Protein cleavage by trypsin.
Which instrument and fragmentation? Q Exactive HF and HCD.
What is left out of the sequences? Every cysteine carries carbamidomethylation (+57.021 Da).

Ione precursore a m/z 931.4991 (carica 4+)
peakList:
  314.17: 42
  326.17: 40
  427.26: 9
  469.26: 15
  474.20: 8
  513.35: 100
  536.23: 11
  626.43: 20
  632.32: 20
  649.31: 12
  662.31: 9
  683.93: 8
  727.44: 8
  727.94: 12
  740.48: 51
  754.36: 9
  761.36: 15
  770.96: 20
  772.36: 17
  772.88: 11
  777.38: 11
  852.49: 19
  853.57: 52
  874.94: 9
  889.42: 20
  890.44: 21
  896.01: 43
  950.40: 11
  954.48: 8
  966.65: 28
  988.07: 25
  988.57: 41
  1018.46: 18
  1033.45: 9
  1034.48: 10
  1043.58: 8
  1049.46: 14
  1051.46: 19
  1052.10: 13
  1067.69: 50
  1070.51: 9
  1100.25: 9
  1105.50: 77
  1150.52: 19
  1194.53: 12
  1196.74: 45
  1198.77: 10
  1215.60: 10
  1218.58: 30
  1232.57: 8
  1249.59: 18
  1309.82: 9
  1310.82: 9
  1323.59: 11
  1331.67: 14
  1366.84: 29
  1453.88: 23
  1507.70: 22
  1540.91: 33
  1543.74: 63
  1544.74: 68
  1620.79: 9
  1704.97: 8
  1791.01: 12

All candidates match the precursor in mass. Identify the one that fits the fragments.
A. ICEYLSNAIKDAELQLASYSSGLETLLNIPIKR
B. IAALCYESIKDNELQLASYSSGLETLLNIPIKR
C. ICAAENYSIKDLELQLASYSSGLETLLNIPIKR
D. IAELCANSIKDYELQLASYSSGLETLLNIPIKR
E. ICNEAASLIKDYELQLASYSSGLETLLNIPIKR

D; IAELCANSIKDYELQLASYSSGLETLLNIPIKR.

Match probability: 0.99
Fragment ions: b3 (314.17) | b4 (427.26) | AELC internal (474.20) | y4 (513.35) | y5 (626.43) | y12^2 (683.93) | y13^2 (727.44) | y13^2 13C (727.94) | y6 (740.48) | b13^2 (754.36) | y14^2 (770.96) | b7 (772.36) | y15^2 (852.49) | y7 (853.57) | b15^2 (874.94) | y16^2 (896.01) | b9-H2O (954.48) | y8 (966.65) | y18^2 (988.07) | y18^2 13C (988.57) | y19-NH3^2 (1043.58) | y19^2 (1052.10) | y9 (1067.69) | y10 (1196.74) | b11 (1215.60) | y11 (1309.82) | y11 13C (1310.82) | y12 (1366.84) | y13 (1453.88) | b13 (1507.70) | y14 (1540.91) | b14 (1620.79) | y16 (1791.01)
Probably co-isolated: VTPNCGSTSFVVPDLISEQEYFFR/3 at m/z 931.45, with y3 (469.26) | y4 (632.32) | y5 (761.36) | y6 (889.42) | y7 (1018.46) | b10 (1051.46) | y8 (1105.50) | b11 (1150.52) | y9 (1218.58) | b12 (1249.59) | y10 (1331.67) | y12 (1543.74)